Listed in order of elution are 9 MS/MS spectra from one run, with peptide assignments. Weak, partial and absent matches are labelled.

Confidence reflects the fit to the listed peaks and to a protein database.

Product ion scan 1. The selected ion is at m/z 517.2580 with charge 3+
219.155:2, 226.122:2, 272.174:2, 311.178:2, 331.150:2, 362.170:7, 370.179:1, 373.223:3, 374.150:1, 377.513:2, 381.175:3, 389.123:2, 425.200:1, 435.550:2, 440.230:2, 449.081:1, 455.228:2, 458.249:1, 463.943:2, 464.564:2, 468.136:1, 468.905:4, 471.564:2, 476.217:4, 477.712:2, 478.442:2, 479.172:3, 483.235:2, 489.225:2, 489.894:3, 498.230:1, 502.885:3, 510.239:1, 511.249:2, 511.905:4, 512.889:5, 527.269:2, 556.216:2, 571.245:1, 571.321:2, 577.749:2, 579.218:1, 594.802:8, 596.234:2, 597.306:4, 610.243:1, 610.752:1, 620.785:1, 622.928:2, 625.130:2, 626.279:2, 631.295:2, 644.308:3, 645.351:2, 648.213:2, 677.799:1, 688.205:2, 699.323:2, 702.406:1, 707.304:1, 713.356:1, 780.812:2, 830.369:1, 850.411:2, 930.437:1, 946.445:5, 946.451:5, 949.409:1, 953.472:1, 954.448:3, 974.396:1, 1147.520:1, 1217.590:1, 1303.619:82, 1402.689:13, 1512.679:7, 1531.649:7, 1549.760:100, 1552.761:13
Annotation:
  373.223 y3
  597.306 y5
  425.200 y7(2+)
  946.451 y8
  594.802 y10(2+)
  1303.619 y11
  1402.689 y12
  362.170 b3
  476.217 b4
  511.249 p-H2O(3+)
  1549.760 p
  455.228 internal N(+0.98)NKP
Interpretation: FVN(+0.98)NKPHDSHPTR
Confidence: near certain, 98%
Chemical formula: C67H100N22O21

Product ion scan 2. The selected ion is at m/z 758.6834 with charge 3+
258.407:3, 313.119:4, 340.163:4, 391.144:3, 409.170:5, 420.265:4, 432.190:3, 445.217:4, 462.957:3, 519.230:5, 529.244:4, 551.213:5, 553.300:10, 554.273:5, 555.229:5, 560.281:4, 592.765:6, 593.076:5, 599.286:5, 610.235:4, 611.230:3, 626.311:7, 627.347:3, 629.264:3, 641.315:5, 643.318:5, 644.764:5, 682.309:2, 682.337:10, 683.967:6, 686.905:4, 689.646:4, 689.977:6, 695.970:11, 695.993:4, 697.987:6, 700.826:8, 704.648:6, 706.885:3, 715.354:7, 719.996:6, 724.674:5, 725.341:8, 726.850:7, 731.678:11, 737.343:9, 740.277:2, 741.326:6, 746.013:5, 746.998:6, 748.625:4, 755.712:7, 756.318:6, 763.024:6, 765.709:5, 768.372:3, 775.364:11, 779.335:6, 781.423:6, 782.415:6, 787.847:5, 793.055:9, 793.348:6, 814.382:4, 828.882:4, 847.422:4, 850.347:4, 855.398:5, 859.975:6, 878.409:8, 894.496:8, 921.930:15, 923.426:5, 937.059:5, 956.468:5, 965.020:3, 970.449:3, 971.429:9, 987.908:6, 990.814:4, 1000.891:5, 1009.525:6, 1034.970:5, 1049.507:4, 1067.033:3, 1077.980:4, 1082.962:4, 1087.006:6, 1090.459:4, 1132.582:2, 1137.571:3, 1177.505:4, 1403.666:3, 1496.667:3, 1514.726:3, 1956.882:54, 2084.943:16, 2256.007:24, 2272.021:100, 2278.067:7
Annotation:
  553.300 y4
  682.337 y5
  781.423 y6
  894.496 y7
  1009.525 y8
  1137.571 y9
  878.409 y14(2+)
  921.930 y15(2+)
  1956.882 y16
  2084.943 y17
  560.281 y9-H2O(2+)
  1496.667 y12-NH3
  970.449 y16-NH3(2+)
  1077.980 y18-NH3(2+)
  629.264 b6-H2O
Interpretation: TSQNSELNN(+0.98)M(+15.99)QDLVEDYKK isolated at M+1
Confidence: very likely, 85%
Also possible: anything else, long shot, 15%
Chemical formula: C93H149N25O39S

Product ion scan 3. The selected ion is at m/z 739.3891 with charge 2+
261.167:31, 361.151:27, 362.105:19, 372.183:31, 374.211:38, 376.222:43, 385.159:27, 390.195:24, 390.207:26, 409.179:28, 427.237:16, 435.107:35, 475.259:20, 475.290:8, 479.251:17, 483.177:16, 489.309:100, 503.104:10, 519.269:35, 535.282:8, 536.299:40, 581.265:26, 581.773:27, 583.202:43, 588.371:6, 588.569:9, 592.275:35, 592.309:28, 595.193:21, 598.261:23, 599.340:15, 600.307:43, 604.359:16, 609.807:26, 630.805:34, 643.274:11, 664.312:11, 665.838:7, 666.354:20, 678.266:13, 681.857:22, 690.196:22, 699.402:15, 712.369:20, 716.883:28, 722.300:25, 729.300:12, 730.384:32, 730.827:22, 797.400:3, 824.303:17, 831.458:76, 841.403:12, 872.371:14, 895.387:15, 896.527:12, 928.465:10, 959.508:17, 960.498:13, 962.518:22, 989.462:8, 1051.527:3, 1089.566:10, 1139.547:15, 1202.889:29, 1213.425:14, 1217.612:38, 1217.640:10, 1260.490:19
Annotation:
  376.222 y3
  489.309 y4
  588.371 y5
  831.458 y7
  960.498 y8
  1217.612 y10
  665.838 y11(2+)
  390.207 b3
  989.462 b8
  699.402 y6-NH3
  600.307 y10-H2O(2+)
  872.371 b7-H2O
  730.384 p-H2O(2+)
Interpretation: FLEQQ(+0.98)N(+0.98)QVLQTK
Confidence: toss-up, 50%
Also possible: FLEQ(+0.98)QN(+0.98)QVLQTK, long shot, 25%; FLEQQ(+0.98)NQ(+0.98)VLQTK, long shot, 10%; FLEQ(+0.98)QNQ(+0.98)VLQTK, long shot, 5%
Positional isomers that this scan does not fully resolve.

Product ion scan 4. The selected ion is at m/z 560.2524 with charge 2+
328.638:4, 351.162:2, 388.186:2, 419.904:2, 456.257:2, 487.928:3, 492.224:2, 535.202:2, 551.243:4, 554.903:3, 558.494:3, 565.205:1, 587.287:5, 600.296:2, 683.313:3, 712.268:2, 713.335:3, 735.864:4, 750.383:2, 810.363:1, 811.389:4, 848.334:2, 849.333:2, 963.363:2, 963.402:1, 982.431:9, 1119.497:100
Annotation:
  587.287 y5
  982.431 y9
  848.334 b8
  551.243 p-H2O(2+)
  1119.497 p
  849.333 b8 13C
Interpretation: HGNSHQ(+0.98)GEPR
Confidence: toss-up, 50%
Also possible: anything else, toss-up, 50%

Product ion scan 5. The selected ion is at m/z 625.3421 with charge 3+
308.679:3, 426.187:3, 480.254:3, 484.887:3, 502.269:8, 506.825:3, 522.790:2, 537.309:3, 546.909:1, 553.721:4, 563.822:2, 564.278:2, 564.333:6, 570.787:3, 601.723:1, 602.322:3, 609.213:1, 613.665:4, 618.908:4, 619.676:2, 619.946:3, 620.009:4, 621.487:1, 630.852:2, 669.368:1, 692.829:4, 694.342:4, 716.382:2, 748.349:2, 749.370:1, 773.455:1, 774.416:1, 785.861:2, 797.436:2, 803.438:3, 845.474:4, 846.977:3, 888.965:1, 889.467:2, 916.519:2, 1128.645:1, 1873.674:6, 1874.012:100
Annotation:
  502.269 y4
  716.382 y6
  803.438 y7
  916.519 y8
  563.822 y10(2+)
  845.474 y15(2+)
  888.965 y16(2+)
  748.349 b7
  1874.012 p
  889.467 y16(2+) 13C
Interpretation: PSPIDHTPLLSTLPETR
Confidence: likely, 70%
Also possible: anything else, long shot, 30%

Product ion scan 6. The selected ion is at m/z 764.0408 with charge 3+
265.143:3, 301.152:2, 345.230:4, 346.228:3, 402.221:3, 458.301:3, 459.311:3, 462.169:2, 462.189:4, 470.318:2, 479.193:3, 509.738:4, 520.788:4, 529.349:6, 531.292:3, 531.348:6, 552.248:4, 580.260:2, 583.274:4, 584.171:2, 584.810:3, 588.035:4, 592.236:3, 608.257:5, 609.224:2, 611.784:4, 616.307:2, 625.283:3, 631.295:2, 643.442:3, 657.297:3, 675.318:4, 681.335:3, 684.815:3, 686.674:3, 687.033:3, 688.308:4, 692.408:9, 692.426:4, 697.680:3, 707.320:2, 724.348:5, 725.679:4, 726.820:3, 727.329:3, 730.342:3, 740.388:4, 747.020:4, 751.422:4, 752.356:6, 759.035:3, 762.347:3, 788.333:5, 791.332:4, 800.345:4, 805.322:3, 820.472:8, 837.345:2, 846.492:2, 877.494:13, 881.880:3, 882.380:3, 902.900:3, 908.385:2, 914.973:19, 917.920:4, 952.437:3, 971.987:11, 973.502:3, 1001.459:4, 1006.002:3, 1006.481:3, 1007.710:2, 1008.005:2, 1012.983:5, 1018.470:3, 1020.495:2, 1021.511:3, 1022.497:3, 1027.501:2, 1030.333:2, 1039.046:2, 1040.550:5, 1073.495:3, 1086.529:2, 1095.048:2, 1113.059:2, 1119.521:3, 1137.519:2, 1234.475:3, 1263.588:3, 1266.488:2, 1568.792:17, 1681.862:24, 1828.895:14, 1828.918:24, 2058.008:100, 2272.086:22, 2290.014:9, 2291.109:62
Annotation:
  345.230 y3
  458.301 y4
  529.349 y5
  692.408 y6
  820.472 y7
  877.494 y8
  1040.550 y9
  520.788 y9(2+)
  584.810 y10(2+)
  1568.792 y13
  1681.862 y14
  1828.918 y15
  914.973 y15(2+)
  971.987 y16(2+)
  2058.008 y17
  686.674 y17(3+)
  462.169 b4
  609.224 b5
  837.345 b7
  707.320 b11(2+)
  402.221 y7-NH3(2+)
  1020.495 y17-H2O(2+)
  1086.529 y18-NH3(2+)
  726.820 b12-H2O(2+)
  791.332 b13-NH3(2+)
  908.385 b15-NH3(2+)
Interpretation: TMN(+0.98)NFLDREQYGQYALAVR
Confidence: likely, 75%
Also possible: TMNNFLDREQYGQYALAVR isolated at M+1, long shot, 20%
Either deamidation, or the instrument picked a heavier isotope.

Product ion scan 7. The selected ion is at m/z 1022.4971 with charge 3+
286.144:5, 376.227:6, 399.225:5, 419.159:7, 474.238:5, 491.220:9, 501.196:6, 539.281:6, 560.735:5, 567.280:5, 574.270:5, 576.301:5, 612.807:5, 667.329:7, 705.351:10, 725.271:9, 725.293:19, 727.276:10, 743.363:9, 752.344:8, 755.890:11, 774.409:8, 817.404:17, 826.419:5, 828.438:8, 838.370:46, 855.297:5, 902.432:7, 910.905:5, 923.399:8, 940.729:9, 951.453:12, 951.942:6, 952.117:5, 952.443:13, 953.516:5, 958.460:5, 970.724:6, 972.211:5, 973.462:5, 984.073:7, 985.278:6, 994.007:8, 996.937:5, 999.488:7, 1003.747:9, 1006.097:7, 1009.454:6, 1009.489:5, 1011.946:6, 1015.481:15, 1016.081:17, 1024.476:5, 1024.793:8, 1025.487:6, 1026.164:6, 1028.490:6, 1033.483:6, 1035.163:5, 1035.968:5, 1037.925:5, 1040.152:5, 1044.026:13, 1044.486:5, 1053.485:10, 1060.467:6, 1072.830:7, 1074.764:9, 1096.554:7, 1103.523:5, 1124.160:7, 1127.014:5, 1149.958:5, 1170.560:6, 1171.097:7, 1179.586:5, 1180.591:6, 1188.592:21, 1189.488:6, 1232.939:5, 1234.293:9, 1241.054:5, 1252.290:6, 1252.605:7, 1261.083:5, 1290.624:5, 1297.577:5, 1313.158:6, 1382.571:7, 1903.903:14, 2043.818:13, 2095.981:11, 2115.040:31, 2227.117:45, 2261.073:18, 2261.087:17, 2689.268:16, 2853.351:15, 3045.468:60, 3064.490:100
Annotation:
  491.220 y4
  725.293 y6
  838.370 y7
  951.453 y8
  1252.605 y22(2+)
  2853.351 y25
  376.227 b3
  743.363 b13(2+)
  2115.040 b19
  1171.097 b21(2+)
  1033.483 y9-NH3
  574.270 y10-NH3(2+)
  958.460 y17-H2O(2+)
  1015.481 y18-NH3(2+)
  1179.586 y21-NH3(2+)
  999.488 b18-H2O(2+)
Interpretation: VLYDAEISQIHQ(+0.98)SVTDTNVILSM(+15.99)DNSR
Confidence: long shot, 35%
Also possible: VLYDAEISQ(+0.98)IHQSVTDTNVILSM(+15.99)DNSR, long shot, 35%; VLYDAEISQIHQSVTDTN(+0.98)VILSM(+15.99)DNSR, long shot, 5%; anything else, long shot, 25%
Positional isomers that this scan does not fully resolve.

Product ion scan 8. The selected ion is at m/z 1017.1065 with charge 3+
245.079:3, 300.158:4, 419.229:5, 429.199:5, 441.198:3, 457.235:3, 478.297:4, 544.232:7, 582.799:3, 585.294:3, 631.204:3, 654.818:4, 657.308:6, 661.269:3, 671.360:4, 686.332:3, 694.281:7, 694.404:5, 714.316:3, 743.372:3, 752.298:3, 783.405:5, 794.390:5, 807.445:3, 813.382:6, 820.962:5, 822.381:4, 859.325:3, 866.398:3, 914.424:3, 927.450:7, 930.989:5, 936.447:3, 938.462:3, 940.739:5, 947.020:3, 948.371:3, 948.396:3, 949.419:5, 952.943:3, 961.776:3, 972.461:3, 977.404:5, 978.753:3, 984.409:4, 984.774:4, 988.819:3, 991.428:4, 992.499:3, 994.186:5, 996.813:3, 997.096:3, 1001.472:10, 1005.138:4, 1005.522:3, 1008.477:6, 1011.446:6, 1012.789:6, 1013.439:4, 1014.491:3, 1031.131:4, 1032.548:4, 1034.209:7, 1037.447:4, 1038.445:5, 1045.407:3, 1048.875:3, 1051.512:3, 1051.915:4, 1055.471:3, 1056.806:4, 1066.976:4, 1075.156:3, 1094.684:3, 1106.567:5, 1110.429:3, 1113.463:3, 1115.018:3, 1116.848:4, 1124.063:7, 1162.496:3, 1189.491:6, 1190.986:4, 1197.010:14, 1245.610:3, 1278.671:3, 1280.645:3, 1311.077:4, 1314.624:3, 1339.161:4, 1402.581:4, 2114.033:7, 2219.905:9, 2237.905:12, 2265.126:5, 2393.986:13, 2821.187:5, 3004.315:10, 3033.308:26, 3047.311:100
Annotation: none
Interpretation: no peptide assigned

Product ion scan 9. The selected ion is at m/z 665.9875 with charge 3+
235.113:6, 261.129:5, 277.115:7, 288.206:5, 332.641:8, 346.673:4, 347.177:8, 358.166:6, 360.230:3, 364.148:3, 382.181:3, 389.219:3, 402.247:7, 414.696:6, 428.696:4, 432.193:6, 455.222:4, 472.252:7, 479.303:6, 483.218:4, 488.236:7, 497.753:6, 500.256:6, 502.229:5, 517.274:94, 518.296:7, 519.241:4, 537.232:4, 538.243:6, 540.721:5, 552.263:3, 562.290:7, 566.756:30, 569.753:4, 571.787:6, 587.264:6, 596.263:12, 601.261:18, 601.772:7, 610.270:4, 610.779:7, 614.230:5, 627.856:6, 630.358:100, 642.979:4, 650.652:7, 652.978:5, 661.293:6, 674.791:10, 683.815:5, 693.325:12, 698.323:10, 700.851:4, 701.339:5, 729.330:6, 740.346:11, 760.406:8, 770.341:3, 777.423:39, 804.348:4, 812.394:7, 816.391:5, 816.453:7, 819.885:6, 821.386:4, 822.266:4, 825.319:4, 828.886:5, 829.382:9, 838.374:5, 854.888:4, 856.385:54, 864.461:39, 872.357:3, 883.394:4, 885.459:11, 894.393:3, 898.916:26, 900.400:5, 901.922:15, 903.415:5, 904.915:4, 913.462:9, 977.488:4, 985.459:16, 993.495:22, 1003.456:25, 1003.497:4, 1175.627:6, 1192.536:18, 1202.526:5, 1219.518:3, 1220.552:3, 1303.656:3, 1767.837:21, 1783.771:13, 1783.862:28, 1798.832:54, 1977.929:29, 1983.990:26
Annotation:
  288.206 y2
  402.247 y3
  517.274 y4
  630.358 y5
  777.423 y6
  389.219 y6(2+)
  864.461 y7
  993.495 y8
  1303.656 y10
  700.851 y11(2+)
  596.263 b5
  693.325 b6
  856.385 b7
  428.696 b7(2+)
  1003.456 b8
  502.229 b8(2+)
  566.756 b9(2+)
  1219.518 b10
  610.270 b10(2+)
  740.346 b12(2+)
  854.888 b14(2+)
  500.256 y4-NH3
  760.406 y6-NH3
  838.374 b7-H2O
  985.459 b8-H2O
  601.261 b10-H2O(2+)
  674.791 b11-H2O(2+)
Interpretation: THN(+0.98)LEPYFESFIN(+0.98)NLR
Confidence: very likely, 85%
Also possible: THN(+0.98)LEPYFESFINN(+0.98)LR, long shot, 5%
Positional isomers that this scan does not fully resolve.
Chemical formula: C91H130N22O29

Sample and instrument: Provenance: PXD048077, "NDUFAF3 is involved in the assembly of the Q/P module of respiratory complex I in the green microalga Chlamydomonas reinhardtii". The sample under study is from Chlamydomonas reinhardtii. The study asks how mitochondrial complex I, including the ferredoxin bridge and carbonic anhydrase domain, is assembled in Chlamydomonas reinhardtii, focusing on the assembly factor NDUFAF3. Mitochondria from a strain with C-terminally 3xFLAG-tagged NDUFAF3 were used for anti-FLAG immunoprecipitations, compared with wild-type mitochondria. Protein G immunoprecipitations with or without TYKY antibodies were also run, and interacting proteins were identified by mass spectrometry. Proteolysis was carried out with trypsin. The experiment used Q Exactive as its mass spectrometer.